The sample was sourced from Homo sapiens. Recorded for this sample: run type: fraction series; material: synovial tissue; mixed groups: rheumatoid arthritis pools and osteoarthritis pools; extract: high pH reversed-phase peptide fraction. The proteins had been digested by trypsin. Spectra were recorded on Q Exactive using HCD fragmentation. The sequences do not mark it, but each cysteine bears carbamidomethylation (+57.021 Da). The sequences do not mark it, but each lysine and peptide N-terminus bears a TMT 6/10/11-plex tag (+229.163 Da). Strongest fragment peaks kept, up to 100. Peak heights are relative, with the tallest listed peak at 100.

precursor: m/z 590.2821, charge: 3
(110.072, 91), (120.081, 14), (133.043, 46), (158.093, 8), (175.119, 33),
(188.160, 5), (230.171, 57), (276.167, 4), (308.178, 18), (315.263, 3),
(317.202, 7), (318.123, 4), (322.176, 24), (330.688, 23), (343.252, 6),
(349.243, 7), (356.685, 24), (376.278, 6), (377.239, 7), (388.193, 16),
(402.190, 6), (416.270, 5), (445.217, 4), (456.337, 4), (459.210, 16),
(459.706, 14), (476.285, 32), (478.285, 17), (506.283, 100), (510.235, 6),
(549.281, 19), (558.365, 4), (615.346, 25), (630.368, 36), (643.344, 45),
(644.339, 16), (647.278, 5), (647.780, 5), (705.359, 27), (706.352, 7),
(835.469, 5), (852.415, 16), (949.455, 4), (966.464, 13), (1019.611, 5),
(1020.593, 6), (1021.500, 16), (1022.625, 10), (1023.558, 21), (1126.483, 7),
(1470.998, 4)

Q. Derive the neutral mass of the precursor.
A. 1767.824 Da, which is the difference m/z − 1.00728 multiplied by 3.

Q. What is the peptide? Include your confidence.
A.
1. FEHCNFNDVTTR [99%]

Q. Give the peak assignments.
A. y1 = 175.12 | y2 = 276.17 | y4 = 476.29 | y6 = 705.36 | y7 = 852.42 | y8 = 966.46 | y9 = 1126.48 | b1 = 377.24 | b2 = 506.28 | b3 = 643.34 | b3^2 = 322.18 | b4^2 = 402.19 | b5^2 = 459.21 | b8^2 = 647.28 | y1-NH3 = 158.09 | a1 = 349.24 | a2 = 478.29 | a3 = 615.35 | imm. H = 110.07 | imm. F = 120.08 | imm. C(cam) = 133.04 | whole tag = 230.17 | b8^2 13C = 647.78

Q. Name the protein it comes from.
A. CD59 glycoprotein (CD59, P13987), residues 67 to 78.

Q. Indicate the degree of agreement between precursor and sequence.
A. Theoretical m/z 590.2807; mass error +2.4 ppm.

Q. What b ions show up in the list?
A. b1, b2, b3, b4, b5 and b8.

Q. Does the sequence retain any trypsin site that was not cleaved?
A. Zero.